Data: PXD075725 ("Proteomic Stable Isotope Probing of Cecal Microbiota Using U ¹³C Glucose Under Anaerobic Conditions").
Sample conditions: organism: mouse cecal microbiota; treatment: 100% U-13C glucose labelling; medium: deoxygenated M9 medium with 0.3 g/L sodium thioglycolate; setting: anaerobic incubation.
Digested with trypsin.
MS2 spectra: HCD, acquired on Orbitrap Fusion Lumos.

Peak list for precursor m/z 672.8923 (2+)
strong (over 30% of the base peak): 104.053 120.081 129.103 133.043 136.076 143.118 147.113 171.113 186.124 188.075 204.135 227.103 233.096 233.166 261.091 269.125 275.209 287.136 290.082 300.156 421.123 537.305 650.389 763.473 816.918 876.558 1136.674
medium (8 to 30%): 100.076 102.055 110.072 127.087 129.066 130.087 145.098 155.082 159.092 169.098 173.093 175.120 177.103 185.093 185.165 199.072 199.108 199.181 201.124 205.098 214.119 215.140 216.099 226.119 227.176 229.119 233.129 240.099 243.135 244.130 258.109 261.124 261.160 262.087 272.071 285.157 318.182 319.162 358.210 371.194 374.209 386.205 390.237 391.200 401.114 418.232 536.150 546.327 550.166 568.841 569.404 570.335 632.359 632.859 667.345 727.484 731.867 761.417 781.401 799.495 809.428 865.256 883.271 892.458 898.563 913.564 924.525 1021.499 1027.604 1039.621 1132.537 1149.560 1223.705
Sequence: GFLEVETPVLIK - 90%
PTMs: none; Molecular formula: C64H105N13O18; Calculated monoisotopic mass: 1343.7701 Da; Precursor error: -0.0 ppm; Matched intensity: 13%; Backbone bonds with an ion: 6 of 11; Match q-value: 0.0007
Peaks accounted for: 129.103 y1-H2O, 120.081 Imm-F, 147.113 y1, 177.103 a2, 898.563 y8, 102.055 Imm-E, 130.087 y1-NH3, 799.495 y7, 205.098 b2, 318.182 b3, 569.404 y5, 1027.604 y9
Probable co-eluting peptide: MEC(cam)EMDSPYILLFDKK/3 at m/z 673.65, with 261.091 b2, 275.209 y2, 390.237 y3, 421.123 b3, 537.305 y4, 550.166 b4, 650.389 y5, 763.473 y6, 876.558 y7, 883.271 b7, 1039.621 y8, 1136.674 y9, 1223.705 y10